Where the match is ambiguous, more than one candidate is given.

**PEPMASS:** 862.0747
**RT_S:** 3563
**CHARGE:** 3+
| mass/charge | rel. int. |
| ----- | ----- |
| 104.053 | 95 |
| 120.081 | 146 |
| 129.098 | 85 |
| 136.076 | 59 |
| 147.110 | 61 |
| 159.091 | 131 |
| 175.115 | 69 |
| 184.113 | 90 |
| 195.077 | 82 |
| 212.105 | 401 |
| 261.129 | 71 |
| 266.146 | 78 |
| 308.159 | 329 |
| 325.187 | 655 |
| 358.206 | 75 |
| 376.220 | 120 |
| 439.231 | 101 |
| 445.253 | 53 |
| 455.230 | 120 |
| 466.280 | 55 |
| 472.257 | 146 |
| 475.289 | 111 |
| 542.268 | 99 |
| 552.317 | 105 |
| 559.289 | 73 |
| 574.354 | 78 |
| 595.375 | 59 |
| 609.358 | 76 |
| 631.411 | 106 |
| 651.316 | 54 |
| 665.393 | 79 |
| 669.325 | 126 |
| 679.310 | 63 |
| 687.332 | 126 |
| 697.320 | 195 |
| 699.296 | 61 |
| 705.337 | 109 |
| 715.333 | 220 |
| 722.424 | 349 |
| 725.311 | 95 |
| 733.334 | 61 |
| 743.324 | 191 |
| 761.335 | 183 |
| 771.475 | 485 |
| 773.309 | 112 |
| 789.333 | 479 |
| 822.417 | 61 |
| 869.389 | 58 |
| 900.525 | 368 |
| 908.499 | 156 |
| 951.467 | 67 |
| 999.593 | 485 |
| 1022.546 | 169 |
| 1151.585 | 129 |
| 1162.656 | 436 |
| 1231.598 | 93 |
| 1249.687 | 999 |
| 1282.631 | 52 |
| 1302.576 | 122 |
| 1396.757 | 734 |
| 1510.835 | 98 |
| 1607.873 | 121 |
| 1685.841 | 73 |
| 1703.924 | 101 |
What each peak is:
104.053 → M immonium
120.081 → F immonium
136.076 → Y immonium
159.091 → W immonium
439.231 → y3
552.317 → y4
665.393 → y5
722.424 → y6
869.389 → b8
908.499 → y7
1022.546 → y8
1151.585 → y9
1282.631 → y10
1302.576 → b13
First choice: MDSVAVHEFSAGAMENWGLITYR
P(correct): 0.90
Modified residues: none; Formula: C114H170N30O35S2; Theoretical neutral mass: 2583.1886 Da; Precursor mass error: +5.3 ppm; Intensity explained: 16%; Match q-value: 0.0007; Neutral mass: 2583.202 Da; Order not shown by the fragments: M1-E8, F9-A13, T21-R23

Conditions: Protease: trypsin.